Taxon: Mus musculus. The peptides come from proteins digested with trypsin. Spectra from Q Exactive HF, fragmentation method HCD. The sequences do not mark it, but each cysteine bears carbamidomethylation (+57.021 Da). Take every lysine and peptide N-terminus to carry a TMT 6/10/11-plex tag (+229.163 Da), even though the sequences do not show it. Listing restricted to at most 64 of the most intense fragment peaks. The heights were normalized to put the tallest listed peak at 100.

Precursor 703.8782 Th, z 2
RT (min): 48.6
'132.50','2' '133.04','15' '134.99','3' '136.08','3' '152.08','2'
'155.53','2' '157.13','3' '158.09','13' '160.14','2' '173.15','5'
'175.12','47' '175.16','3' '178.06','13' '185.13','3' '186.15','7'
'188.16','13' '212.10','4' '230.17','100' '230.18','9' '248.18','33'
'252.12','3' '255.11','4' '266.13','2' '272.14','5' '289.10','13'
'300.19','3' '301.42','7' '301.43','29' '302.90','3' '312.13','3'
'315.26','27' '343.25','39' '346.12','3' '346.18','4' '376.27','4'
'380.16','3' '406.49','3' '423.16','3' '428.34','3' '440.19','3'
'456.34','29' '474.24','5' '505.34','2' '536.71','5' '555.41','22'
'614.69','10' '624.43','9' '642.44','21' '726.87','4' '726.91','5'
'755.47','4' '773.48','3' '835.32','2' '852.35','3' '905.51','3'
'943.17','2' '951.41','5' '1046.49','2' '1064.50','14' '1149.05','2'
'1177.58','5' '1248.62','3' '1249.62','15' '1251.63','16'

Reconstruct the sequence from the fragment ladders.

The precursor, m/z 703.8782 with charge state 2+, has neutral mass 1405.742 Da.

y ladder, read from the C-terminal end, beginning with water plus a proton (19.018):
y1 175.12: +156.10 = R
y3 346.18: +171.06 = a mass that would fit G + N
y4 474.24: +128.06 = Q
y ion 852.35: +378.11 = a gap, left open
y ion 951.41: +99.06 = V
y ion 1064.50: +113.09 = L/I
Delta (MH+ - last y): 342.25 = L/I with the terminal +229.16

The b-ion series, read from the N-terminus, with a start of 1.007 (one proton):
b1 343.25: +342.24 = L/I with the terminal +229.16
b2 456.34: +113.09 = L/I
b3 555.41: +99.07 = V
b4 642.44: +87.03 = S
b5 773.48: +131.04 = M

From b 773.48, y 474.24 and the neutral mass: 160.04 = C(+57.02)

What the steps support is LLVSMCQ[171.06 Da]R; they leave the rest open. L stands for leucine or isoleucine, which have the same mass.

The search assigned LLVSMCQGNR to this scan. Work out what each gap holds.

171.06 Da is GN, whose residues add up to 171.064.
The peptide's calculated mass is 1405.737 Da.

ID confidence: high
Fragment annotation: 133.04 immonium C(cam) | 158.09 y1-NH3 | 175.12 y1 | 230.17 cleaved tag | 272.14 y2-NH3 | 289.10 int(CQ) | 300.19 int(LVS) | 315.26 a1 | 343.25 b1 | 346.12 int(CQG) | 346.18 y3 | 428.34 a2 | 456.34 b2 | 474.24 y4 | 555.41 b3 | 624.43 b4-H2O | 642.44 b4 | 755.47 b5-H2O | 773.48 b5 | 835.32 y7-NH3 | 852.35 y7 | 951.41 y8 | 1046.49 y9-H2O | 1064.50 y9